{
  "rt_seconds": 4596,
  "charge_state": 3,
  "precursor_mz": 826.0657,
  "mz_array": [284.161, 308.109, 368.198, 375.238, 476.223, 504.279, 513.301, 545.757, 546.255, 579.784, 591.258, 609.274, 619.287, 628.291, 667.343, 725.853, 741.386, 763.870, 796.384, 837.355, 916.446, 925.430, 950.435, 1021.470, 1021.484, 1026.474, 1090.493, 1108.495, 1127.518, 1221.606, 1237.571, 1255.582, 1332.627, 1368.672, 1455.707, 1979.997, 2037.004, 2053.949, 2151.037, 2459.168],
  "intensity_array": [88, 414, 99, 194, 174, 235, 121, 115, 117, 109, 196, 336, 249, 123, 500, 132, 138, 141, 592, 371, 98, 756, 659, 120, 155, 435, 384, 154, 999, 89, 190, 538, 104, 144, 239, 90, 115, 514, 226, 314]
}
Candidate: FC[+57.0215]TSIGGNLASLQTTEEYESIR
ID confidence: 99%
Modifications: carbamidomethylation on C2
Monoisotopic mass: 2475.1588 Da
Intensity explained: 78%
Cleavages seen: 14 of 21
Neutral mass: 2475.175 Da
Residues the ladder does not order: F1-C2, T3-I5, G6-N8, S20-R22
Assigned peaks: b2 (308.109); y3 (375.238); y4 (504.279); b5-H2O (591.258); b5 (609.274); y10-H2O++ (619.287); y10++ (628.291); y5 (667.343); y13++ (763.870); y6 (796.384); b8 (837.355); y7 (925.430); b9 (950.435); b10 (1021.470); y8 (1026.474); b11-H2O (1090.493); b11 (1108.495); y9 (1127.518); b12 (1221.606); y10-H2O (1237.571); y10 (1255.582); b13-NH3 (1332.627); y11 (1368.672); y12 (1455.707); y20-H2O (2151.037)

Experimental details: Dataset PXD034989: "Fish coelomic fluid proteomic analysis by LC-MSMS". The proteins were cleaved with trypsin. MS/MS acquired on timsTOF Pro.